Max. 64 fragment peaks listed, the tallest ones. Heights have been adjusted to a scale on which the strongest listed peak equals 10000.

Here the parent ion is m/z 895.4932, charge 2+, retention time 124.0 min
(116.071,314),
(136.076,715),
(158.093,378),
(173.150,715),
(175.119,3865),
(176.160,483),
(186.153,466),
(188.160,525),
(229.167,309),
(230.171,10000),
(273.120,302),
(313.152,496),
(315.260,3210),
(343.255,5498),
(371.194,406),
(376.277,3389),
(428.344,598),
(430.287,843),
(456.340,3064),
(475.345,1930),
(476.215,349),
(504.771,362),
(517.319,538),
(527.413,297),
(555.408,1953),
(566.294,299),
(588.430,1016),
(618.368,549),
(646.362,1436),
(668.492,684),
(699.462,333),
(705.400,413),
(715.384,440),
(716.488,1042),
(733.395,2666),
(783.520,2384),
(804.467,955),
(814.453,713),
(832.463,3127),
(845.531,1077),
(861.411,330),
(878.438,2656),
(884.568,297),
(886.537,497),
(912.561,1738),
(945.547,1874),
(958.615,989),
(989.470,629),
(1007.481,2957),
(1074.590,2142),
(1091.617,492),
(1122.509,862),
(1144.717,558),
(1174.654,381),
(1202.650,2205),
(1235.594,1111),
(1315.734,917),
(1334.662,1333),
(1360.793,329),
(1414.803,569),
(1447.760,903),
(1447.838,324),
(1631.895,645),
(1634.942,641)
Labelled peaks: [(175.119, "y(1)"), (566.294, "y(4)"), (878.438, "y(7)"), (1007.481, "y(8)"), (1122.509, "y(9)"), (1235.594, "y(10)"), (1334.662, "y(11)"), (343.255, "b(1)"), (456.340, "b(2)"), (555.408, "b(3)"), (668.492, "b(4)"), (783.520, "b(5)"), (912.561, "b(6)"), (158.093, "y(1)-NH3"), (273.120, "y(2)-NH3"), (861.411, "y(7)-NH3"), (989.470, "y(8)-H2O"), (315.260, "a(1)"), (428.344, "a(2)"), (527.413, "a(3)"), (884.568, "a(6)"), (313.152, "internal-PTN"), (476.215, "internal-PTNY"), (136.076, "immonium Y"), (230.171, "whole tag")]
ID: [TMT6plex]-LIVLDEPTNYLDR
Confidence: 0.70
Next best: [TMT6plex]-LLVLDEPTNYLDR (0.25)
These differ only by I and L, which have the same mass.
Neutral mass: 1788.972 Da

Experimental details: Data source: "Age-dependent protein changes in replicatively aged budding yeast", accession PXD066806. The sample was prepared from Saccharomyces cerevisiae. Conditions of this sample: strain: BY4743 (diploid); material: isolated nuclei. Peptides were generated by digestion with trypsin. Acquisition instrument: Q Exactive.